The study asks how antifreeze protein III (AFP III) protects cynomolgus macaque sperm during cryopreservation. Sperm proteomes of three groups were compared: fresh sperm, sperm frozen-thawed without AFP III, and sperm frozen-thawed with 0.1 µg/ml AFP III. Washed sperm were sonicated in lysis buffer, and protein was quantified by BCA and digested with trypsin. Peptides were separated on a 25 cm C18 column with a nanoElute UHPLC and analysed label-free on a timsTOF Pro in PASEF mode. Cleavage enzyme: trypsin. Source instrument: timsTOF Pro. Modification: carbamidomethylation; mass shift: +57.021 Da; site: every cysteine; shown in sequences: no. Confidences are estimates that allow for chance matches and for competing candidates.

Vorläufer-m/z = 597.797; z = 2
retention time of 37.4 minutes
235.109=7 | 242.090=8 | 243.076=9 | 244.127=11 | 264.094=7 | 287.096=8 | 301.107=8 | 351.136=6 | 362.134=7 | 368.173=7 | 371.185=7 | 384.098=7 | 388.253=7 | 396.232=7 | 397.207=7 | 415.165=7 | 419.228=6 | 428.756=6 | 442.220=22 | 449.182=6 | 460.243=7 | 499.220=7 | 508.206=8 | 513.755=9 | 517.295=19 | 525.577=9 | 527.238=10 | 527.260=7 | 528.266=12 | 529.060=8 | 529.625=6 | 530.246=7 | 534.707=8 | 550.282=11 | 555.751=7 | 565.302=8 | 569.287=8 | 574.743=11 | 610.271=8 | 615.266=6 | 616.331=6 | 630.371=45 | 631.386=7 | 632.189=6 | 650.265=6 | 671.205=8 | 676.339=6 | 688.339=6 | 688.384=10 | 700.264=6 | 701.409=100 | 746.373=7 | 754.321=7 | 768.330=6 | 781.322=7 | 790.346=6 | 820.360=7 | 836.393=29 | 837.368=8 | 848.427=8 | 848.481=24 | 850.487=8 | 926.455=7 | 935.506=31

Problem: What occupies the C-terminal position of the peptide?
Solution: K, lysine.

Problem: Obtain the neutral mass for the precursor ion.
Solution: Neutral mass = 2 × (m/z − 1.00728) = 1193.579 Da.

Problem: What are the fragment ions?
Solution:
  388.25 y3
  517.30 y4
  630.37 y5
  701.41 y6
  848.48 y7
  935.51 y8
  419.23 internal SFAL

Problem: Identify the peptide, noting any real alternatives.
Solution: DGSSFALEQLK
Probability: 99%
Other contenders: none close

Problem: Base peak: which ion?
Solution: The signal at m/z 701.409 corresponds to y6, namely the last 6 residues (ALEQLK), charge 1+.

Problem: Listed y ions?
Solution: y3, y4, y5, y6, y7 and y8.

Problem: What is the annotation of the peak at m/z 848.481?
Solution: m/z 848.481 = y7; the last 7 residues (FALEQLK), charge 1+.